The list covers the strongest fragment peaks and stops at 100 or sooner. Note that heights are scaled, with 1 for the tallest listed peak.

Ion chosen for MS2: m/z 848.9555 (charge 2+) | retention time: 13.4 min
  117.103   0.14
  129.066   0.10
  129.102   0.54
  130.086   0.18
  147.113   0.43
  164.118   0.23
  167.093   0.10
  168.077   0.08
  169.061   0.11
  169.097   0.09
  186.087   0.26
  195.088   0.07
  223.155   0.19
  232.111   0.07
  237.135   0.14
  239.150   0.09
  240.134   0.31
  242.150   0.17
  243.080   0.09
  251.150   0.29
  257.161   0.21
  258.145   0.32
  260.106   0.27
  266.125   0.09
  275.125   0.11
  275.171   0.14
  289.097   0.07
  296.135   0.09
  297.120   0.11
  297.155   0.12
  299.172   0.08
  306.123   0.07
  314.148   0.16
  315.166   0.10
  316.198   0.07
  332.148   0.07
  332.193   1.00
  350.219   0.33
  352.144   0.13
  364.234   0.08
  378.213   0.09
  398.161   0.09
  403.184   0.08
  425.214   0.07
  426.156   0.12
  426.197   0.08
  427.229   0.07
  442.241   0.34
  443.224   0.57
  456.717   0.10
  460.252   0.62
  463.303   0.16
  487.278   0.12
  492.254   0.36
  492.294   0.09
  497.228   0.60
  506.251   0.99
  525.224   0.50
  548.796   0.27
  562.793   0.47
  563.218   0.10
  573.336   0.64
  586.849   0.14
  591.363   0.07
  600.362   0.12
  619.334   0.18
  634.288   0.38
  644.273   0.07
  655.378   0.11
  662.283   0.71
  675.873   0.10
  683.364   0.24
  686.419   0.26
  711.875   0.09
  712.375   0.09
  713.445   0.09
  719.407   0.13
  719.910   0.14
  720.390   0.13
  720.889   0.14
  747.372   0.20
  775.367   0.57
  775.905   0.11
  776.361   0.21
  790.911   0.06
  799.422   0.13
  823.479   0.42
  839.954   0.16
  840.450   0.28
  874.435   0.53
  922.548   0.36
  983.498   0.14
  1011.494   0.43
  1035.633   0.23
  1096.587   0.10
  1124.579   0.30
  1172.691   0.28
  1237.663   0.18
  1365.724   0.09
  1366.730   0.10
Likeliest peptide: VC[+57.0215]AGHHIVHIIQGQK
Estimated confidence: very strong
Competing matches: none close
PTMs: carbamidomethylation on C2; Chemical formula: C74H121N25O19S; Calculated monoisotopic mass: 1695.8991 Da; Error: -1.6 ppm; Matched intensity: 83%; Cleavages seen: 13 of 14; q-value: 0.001; Peptide ends: one end was not made by the enzyme; Order not shown by the fragments: A3-G4
Peak annotations: y1 (147.113) | y2 (275.171) | y3 (332.193) | y4 (460.252) | y5 (573.336) | y6 (686.419) | y7 (823.479) | y8 (922.548) | y9 (1035.633) | y10 (1172.691) | y10²⁺ (586.849) | y11²⁺ (655.378) | y13²⁺ (719.407) | y14²⁺ (799.422) | b2 (260.106) | b5 (525.224) | b6 (662.283) | b7 (775.367) | b8 (874.435) | b9 (1011.494) | b9²⁺ (506.251) | b10 (1124.579) | b10²⁺ (562.793) | b11 (1237.663) | b11²⁺ (619.334) | b12 (1365.724) | b12²⁺ (683.364) | b13²⁺ (711.875) | b14²⁺ (775.905) | y1-H2O (129.102) | y1-NH3 (130.086) | y2-H2O (257.161) | y2-NH3 (258.145) | y3-NH3 (315.166) | y4-H2O (442.241) | y4-NH3 (443.224) | y14-NH3²⁺ (790.911) | b6-H2O (644.273) | a2 (232.111) | a5 (497.228) | a6 (634.288) | a7 (747.372) | a9 (983.498) | a10 (1096.587) | precursor-H2O²⁺ (839.954) | precursor-NH3²⁺ (840.450) | int AG (129.066) | int GH-CO (167.093) | int QG (186.087) | int GH (195.088) | int HI-CO (223.155) | int VH (237.135) | int IQ (242.150) | int HI (251.150) | int AGH (266.125) | int HH (275.125) | int C[+57.0215]AG (289.097) | int IQG (299.172) | int QGQ (314.148) | int GHH (332.148) | int HIV (350.219) | int HII (364.234) | int AGHH (403.184) | int C[+57.0215]AGH (426.156) | int IQGQ (427.229) | int IVHI (463.303) | int HHIV (487.278) | int HIIQ (492.294) | b13²⁺ iso1 (712.375) | y13²⁺ iso1 (719.910) | b12 iso1 (1366.730)

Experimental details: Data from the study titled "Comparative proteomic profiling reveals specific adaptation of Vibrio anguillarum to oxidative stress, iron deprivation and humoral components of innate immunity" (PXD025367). Proteolysis was carried out with trypsin. The spectra come from Q Exactive, and fragmentation was by HCD.